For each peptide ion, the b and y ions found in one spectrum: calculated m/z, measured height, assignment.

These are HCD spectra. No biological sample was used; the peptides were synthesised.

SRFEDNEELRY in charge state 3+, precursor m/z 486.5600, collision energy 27
182.081 24 y1
226.137 3 y3++
244.140 12 b2
260.629 2 b4++
318.143 5 b5++
338.182 36 y2
375.164 4 b6++
391.209 9 b3
439.686 11 b7++
451.266 100 y3
520.251 20 b4
580.309 77 y4
635.278 36 b5
638.799 6 b10++
709.352 22 y5
749.321 36 b6
878.364 15 b7

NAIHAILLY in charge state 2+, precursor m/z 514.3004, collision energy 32
182.081 83 y1
186.087 3 b2
254.137 1 b5++
295.165 20 y2
299.171 3 b3
310.679 3 b6++
367.221 1 b7++
436.230 21 b4
507.267 67 b5
620.352 100 b6
729.429 1 y6
733.436 93 b7
846.520 11 b8

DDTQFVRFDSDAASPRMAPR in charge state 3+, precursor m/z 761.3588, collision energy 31
175.119 6 y1
231.061 5 b2
272.172 3 y2
332.109 3 b3
343.209 2 y3
364.205 5 y6++
407.721 2 y7++
431.706 1 b7++
443.240 2 y8++
460.167 3 b4
474.249 4 y4
478.758 100 y9++
536.272 1 y10++
562.754 1 b9++
579.788 25 y11++
606.270 1 b10++
607.236 3 b5
637.301 3 y12++
663.784 2 b11++
699.302 1 b12++
706.304 1 b6
710.836 8 y13++
727.403 1 y6
814.435 1 y7
862.405 2 b7
904.914 1 b16++
970.434 1 b17++
1005.952 2 b18++
1009.474 1 b8
1054.479 2 b19++
1124.501 5 b9
1211.533 1 b10
1326.560 13 b11
1397.597 1 b12
1468.634 1 b13
1555.666 1 b14

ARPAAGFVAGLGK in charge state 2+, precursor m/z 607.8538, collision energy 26
147.113 28 y1
204.134 100 y2
228.146 60 b2
317.218 18 y3
336.185 3 b7++
374.240 38 y4
385.719 12 b8++
396.235 2 b4
421.238 14 b9++
445.277 25 y5
449.748 26 b10++
467.272 3 b5
494.285 19 y11++
506.290 7 b11++
524.294 2 b6
544.345 7 y6
572.335 2 y12++
671.362 11 b7
691.414 1 y7
770.431 17 b8
819.472 2 y9
841.468 19 b9
898.489 31 b10
987.562 41 y11
1011.573 39 b11
1068.595 18 b12

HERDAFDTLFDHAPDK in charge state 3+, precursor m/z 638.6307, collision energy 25
147.113 35 y1
359.193 65 y3
378.675 10 b6++
415.196 25 y7++
430.230 25 y4
436.188 61 b7++
486.712 64 b8++
522.261 84 y9++
543.254 79 b9++
567.289 36 y5
579.775 13 y10++
616.788 14 b10++
674.302 41 b11++
682.315 32 y6
742.831 34 b12++
778.350 84 b13++
829.384 100 y7
871.369 50 b7
884.390 53 b15++
942.468 23 y8
972.417 10 b8
1043.516 11 y9

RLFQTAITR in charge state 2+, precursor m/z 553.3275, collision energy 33
175.119 50 y1
270.192 3 b2
276.167 3 y2
323.687 1 b5++
359.206 2 b6++
417.261 2 b3
460.288 4 y4
466.272 5 b8++
545.319 100 b4
561.336 7 y5
646.367 7 b5
689.394 14 y6
717.404 28 b6
830.488 21 b7
836.462 21 y7
931.536 13 b8
949.547 24 y8

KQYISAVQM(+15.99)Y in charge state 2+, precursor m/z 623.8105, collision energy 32
182.081 31 y1
257.161 17 b2
310.674 1 b5++
329.117 100 y2
346.192 4 b6++
395.727 13 b7++
420.224 20 b3
457.175 19 y3
459.756 4 b8++
533.308 33 b4
556.244 6 y4
620.340 14 b5
627.281 2 y5
691.377 100 b6
714.313 4 y6
790.446 86 b7
918.504 54 b8
1065.540 5 b9